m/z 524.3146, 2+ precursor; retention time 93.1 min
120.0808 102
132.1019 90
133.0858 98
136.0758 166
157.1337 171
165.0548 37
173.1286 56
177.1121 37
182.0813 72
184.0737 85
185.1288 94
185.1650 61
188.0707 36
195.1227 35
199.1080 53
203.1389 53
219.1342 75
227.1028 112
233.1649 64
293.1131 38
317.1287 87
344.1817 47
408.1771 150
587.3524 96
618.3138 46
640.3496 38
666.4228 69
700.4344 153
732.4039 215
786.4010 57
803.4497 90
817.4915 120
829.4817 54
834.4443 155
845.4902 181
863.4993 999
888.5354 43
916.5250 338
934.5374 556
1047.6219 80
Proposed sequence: IAYIRDLAL
Probability correct: 0.99
Competing matches: none
Theoretical neutral mass: 1046.6124 Da
Protein match: Alkyldihydroxyacetonephosphate synthase, peroxisomal (AGPS, O00116)
Location: 511-519
Taxon: Homo sapiens
Observed mass: 1046.615 Da
Explained peaks: 863.50 -> y7, 934.54 -> y8, 916.53 -> b8, 732.40 -> b6, 845.49 -> b7, 157.13 -> a2, 136.08 -> imm. Y, 700.43 -> y6, 817.49 -> a7, 587.35 -> y5, 185.13 -> b2, 132.10 -> y1, 1047.62 -> parent, 203.14 -> y2, 888.54 -> a8

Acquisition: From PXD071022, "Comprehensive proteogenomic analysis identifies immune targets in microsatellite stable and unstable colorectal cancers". The sample derives from Homo sapiens. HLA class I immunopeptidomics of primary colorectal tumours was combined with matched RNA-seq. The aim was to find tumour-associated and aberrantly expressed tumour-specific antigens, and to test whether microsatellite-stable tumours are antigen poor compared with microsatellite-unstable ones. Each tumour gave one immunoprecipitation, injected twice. Recorded for this sample: material: primary tumor tissue (colon); clinical group: colorectal signet ring cell carcinoma; extract: HLA class I peptides (W6/32 immunoprecipitation). Note that the peptides were measured with no protease digestion. Measurements were performed with Orbitrap Ascend as the instrument.